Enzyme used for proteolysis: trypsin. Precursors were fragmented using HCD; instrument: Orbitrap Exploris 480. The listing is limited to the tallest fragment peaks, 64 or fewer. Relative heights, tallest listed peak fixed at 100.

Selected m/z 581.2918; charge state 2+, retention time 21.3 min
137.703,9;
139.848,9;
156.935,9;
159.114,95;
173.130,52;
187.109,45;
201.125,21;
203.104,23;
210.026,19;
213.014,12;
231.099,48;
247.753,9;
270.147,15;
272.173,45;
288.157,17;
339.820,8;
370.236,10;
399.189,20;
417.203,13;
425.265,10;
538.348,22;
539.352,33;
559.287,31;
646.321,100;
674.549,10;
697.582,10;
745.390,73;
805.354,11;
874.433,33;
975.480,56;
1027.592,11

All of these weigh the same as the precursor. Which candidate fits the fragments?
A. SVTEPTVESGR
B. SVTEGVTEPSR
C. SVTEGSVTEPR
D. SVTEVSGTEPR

Pick D, SVTEVSGTEPR. Ion types: b and y; matched: 6 for A, 6 for B, 7 for C and 9 for D.

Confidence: 99%
Fragment ions: 159.11 (a2) | 173.13 (internal VT-CO) | 187.11 (b2) | 201.13 (internal VT) | 203.10 (internal TE-CO) | 231.10 (internal TE) | 270.15 (b3-H2O) | 272.17 (y2) | 288.16 (b3) | 399.19 (b4-H2O) | 417.20 (b4) | 559.29 (y5) | 646.32 (y6) | 745.39 (y7) | 874.43 (y8) | 975.48 (y9)